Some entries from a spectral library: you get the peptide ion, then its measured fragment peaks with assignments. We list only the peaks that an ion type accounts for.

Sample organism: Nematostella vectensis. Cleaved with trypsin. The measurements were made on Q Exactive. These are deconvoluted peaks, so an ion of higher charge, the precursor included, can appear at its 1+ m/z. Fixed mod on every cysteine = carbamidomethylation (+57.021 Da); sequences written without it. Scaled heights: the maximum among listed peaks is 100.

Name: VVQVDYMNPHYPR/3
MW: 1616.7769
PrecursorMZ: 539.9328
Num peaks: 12
136.076 100 imm. Y
171.149 54 a2
175.119 54 y1
199.144 15 b2
272.172 26 y2
435.234 15 y3
596.763 11 y9^2+
669.346 44 y5
783.389 21 y6
914.430 11 y7
1192.512 16 y9
1401.633 53 y11-18
Reliability: 0.99